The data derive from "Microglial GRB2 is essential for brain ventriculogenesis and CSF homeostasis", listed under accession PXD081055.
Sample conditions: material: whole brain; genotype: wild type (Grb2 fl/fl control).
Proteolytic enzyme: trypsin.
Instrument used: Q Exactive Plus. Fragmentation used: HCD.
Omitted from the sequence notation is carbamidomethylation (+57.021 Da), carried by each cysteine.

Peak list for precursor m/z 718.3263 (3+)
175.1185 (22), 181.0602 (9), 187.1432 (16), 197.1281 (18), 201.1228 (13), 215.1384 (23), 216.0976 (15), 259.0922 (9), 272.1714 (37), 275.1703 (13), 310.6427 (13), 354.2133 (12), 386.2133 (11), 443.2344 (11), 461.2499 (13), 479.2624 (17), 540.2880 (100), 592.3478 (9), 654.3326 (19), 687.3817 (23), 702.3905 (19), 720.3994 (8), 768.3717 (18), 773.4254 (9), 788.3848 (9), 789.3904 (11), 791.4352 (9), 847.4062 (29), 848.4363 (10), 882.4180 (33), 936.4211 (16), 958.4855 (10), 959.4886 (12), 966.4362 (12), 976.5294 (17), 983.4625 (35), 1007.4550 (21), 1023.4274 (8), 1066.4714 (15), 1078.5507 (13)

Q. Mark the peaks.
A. y1 (175.1185), a2 (187.1432), b2-H2O (197.1281), b2 (215.1384), int SQ (216.0976), y2 (272.1714), y3 (386.2133), y4 (443.2344), y5 (540.2880), y6 (654.3326), y7 (768.3717), y8 (882.4180), y9-NH3 (966.4362), y9 (983.4625), b9 (1023.4274)

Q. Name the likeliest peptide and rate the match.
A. LTSQDSYNNFTNNNPGNPR
Confidence in the match: 99%

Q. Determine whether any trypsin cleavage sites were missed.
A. No missed cleavages.

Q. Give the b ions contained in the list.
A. b2 and b9.

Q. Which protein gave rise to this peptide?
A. BCAS3 microtubule associated cell migration factor (Bcas3, Q8CCN5), residues 498 to 516.